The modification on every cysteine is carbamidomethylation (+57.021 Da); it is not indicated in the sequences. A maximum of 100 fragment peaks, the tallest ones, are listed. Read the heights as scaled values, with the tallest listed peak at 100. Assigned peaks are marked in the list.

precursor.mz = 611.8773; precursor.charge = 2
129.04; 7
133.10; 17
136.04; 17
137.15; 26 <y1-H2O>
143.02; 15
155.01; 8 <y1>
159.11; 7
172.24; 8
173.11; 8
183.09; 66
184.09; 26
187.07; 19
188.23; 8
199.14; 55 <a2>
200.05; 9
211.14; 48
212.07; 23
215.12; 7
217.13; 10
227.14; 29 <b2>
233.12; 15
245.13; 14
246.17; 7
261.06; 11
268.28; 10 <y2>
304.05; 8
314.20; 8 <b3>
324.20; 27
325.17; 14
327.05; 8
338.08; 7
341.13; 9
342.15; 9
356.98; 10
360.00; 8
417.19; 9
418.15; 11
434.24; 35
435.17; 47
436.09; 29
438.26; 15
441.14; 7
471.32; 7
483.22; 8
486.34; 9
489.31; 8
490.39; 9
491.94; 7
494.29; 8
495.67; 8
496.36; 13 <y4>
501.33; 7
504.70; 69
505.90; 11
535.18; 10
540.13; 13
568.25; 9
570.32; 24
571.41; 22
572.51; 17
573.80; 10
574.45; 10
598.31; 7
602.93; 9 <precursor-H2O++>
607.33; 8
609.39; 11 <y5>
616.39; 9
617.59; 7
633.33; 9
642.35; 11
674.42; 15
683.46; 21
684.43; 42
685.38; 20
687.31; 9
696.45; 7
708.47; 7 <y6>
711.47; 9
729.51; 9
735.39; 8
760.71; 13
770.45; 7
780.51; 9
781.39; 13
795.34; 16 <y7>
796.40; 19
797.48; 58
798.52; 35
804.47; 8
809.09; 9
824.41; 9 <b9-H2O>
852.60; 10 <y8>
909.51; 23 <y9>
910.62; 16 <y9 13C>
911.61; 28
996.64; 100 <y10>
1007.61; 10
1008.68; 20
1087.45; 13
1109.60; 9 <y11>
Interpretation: LLSGGSVLDIIK(+8) - very high
Mods: a heavy SILAC label on K12 | Elemental formula: C49[13C]6H99N11[15N]2O17 | Calculated monoisotopic mass: 1221.7424 Da | Mass error: -1.9 ppm | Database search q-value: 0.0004 | Protein: Serine/threonine-protein kinase OSR1 (OXSR1, O95747) | Position in protein: 94-105

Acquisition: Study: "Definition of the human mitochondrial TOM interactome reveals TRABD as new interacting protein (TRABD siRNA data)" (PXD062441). The sample was obtained from Homo sapiens. Sample details: strain: HEK293 Flp-In T-REx; material: whole cell lysate; medium: SILAC DMEM high glucose with 10% dialyzed FBS; time: 72 h after siRNA transfection; silac mix: TRABD siRNA versus non-targeting siRNA. Enzyme used for proteolysis: trypsin. Mass spectrometer: Orbitrap Ascend. Fragmentation method: HCD. Expect fragment mass errors of up to 0.5 m/z.